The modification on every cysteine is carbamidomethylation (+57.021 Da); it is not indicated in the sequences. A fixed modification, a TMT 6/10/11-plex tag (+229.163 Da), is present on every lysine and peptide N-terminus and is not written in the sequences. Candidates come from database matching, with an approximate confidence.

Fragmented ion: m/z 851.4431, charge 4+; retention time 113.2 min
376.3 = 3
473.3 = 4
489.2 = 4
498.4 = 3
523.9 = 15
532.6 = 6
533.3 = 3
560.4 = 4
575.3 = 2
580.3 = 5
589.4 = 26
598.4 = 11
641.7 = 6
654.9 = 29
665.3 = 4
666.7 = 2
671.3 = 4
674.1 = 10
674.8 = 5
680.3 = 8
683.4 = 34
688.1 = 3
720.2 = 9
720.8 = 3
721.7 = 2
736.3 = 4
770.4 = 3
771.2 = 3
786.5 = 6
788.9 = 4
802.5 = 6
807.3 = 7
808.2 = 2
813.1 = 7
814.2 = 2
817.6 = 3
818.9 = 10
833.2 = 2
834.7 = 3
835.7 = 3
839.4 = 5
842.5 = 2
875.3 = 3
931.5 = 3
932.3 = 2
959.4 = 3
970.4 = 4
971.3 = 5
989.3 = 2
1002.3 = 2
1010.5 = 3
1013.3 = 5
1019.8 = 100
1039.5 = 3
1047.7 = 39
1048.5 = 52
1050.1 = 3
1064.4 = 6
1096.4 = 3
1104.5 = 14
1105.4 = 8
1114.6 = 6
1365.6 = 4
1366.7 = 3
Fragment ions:
ion	m/z
y5+	575.3
y7+	817.6
y19++	1019.8
y20++	1048.5
y21++	1104.5
b5+	736.3
b6+	807.3
b10++	598.4
b11++	654.9
y6-NH3+	671.3
b2-H2O+	473.3
b3-H2O+	560.4
y13-H3PO4++ or b12++	683.4
b6+ M+1	808.2
Best match: NFSGTASTSLLGPPPGLLT[+79.9663]PPVATELSQNAR, 90%
Modified residues: phosphorylation on T19
Species: Homo sapiens
Observed mass: 3401.743 Da

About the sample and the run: Biological source: Homo sapiens. Conditions of this sample: strain: HEK293T; material: cells; extract: phosphopeptide enrichment (Fe-NTA); fraction: 1. For digestion, trypsin was used. Spectra were acquired by CID fragmentation; the instrument was Orbitrap Fusion Lumos. Fragments were measured at unit resolution, so match them within 0.5 m/z.